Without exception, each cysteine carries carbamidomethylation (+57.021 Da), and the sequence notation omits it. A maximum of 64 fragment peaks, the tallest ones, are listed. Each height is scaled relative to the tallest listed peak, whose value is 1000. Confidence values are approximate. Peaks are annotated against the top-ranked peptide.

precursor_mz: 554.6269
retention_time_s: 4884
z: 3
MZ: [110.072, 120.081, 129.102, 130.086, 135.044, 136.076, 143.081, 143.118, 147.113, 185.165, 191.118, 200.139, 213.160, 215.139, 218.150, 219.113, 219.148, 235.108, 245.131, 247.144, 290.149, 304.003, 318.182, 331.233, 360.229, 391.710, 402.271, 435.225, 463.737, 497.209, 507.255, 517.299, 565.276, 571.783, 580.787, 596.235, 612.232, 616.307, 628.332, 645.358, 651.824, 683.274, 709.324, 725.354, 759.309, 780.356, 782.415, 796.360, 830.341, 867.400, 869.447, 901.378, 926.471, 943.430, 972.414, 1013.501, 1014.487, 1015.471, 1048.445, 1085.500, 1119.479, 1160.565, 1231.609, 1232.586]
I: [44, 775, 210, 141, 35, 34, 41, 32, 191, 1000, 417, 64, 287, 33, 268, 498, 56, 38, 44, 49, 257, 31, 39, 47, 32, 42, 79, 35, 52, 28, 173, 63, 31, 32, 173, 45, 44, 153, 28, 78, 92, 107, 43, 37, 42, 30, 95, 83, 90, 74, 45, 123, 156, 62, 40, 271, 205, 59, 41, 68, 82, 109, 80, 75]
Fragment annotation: 147.11 [y1]; 218.15 [y2]; 331.23 [y3]; 402.27 [y4]; 517.30 [y5]; 645.36 [y6]; 782.42 [y7]; 391.71 [y7^2]; 869.45 [y8]; 435.23 [y8^2]; 926.47 [y9]; 463.74 [y9^2]; 1013.50 [y10]; 507.26 [y10^2]; 1160.57 [y11]; 580.79 [y11^2]; 1231.61 [y12]; 616.31 [y12^2]; 651.82 [y13^2]; 725.35 [y14^2]; 213.16 [b2]; 360.23 [b3]; 129.10 [y1-H2O]; 130.09 [y1-NH3]; 200.14 [y2-H2O]; 628.33 [y6-NH3]; 571.78 [y11-H2O^2]; 185.17 [a2]; 143.08 [internal-AA]; 191.12 [internal-FA-CO]; 219.11 [internal-FA]; 219.15 [internal-VF-CO]; 235.11 [internal-FS]; 247.14 [internal-VF]; 290.15 [internal-FAA]; 318.18 [internal-VFA]; 110.07 [H immonium]; 120.08 [F immonium]
Match: LVFAAFSGSHQDAIAK (very strong)
Molecular formula: C76H116N20O22
Error: +0.9 ppm
From protein: 2-isopropylmalate synthase (leuA, A0AAI8MPV0)
Residues: 333-348
Species: Helicobacter cinaedi
Measured neutral mass: 1660.859 Da

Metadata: The sample analysed here came from Helicobacter cinaedi CCUG 18818 = ATCC BAA-847. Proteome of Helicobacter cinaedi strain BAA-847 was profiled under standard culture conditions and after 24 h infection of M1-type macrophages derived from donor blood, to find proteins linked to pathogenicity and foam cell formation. Sample details: strain: ATCC BAA-847. The peptides result from digestion with trypsin. MS instrument: Q Exactive HF.